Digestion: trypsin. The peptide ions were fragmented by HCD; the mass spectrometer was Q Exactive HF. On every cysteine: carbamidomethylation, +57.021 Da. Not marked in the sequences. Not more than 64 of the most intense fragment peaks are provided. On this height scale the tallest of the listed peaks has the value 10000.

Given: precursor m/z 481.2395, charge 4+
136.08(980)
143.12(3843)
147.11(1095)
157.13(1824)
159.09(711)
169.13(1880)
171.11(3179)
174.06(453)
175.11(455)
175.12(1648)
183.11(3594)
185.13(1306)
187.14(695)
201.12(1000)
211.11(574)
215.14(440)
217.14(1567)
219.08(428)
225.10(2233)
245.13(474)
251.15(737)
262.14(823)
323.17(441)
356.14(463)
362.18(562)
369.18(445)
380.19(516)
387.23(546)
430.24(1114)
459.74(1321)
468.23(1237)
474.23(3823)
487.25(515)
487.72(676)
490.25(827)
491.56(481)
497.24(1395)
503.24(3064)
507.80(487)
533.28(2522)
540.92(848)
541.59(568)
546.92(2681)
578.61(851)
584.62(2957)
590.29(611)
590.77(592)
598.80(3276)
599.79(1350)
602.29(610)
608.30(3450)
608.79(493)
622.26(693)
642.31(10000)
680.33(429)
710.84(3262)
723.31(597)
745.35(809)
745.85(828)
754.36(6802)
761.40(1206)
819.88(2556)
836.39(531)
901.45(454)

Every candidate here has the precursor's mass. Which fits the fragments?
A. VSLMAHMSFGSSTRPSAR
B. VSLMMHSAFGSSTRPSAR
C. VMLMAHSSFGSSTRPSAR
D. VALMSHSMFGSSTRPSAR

It is D, VALMSHSMFGSSTRPSAR.

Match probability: 0.99
Peak annotations: 642.31 -> y12++; 754.36 -> y14++; 143.12 -> a2; 474.23 -> y13+++; 608.30 -> y17+++; 598.80 -> y11++; 710.84 -> y13++; 171.11 -> b2; 503.24 -> y14+++; 584.62 -> y16+++; 546.92 -> y15+++; 819.88 -> y15++; 533.28 -> y10++; 225.10 -> internal SH; 157.13 -> internal AL-CO; 175.12 -> y1; 217.14 -> internal LM-CO; 459.74 -> y9++; 185.13 -> internal AL; 430.24 -> y4; 745.85 -> y14-H2O++ M+1; 745.35 -> y14-H2O++; 245.13 -> internal LM; 356.14 -> internal MSH; 901.45 -> y9-NH3; 219.08 -> internal MS